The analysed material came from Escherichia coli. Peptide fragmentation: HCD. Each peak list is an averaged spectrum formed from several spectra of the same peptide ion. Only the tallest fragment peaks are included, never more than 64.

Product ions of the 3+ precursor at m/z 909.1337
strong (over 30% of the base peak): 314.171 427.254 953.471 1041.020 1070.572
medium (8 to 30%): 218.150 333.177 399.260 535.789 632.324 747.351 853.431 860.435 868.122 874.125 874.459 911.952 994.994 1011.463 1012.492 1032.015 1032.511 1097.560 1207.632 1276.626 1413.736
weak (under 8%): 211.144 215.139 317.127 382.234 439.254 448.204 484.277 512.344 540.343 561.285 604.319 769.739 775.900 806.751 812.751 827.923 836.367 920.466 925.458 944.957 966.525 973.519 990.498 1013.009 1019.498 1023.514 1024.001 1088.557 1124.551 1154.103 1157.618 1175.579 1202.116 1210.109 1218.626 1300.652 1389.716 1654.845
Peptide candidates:
1) AIELLGTM(+57.02)QGGYNIHPLIDALDDAK (confidence 0.99)
Modifications: carbamidomethylation on M8 | Bonds covered: 15 of 24
Matched peaks:
1070.572  y10
314.171  b3
427.254  b4
218.150  y2
632.324  y6
1207.632  y11
911.952  y17-NH3++
747.351  y7
860.435  y8
333.177  y3
535.789  y10++
399.260  a4
540.343  b5
973.519  y9
448.204  y4
604.319  y11++
920.466  y17++
827.923  y15++
317.127  internal M(+57.02)Q
512.344  a5
439.254  internal PLID
211.144  internal PL
561.285  y5
1654.845  y15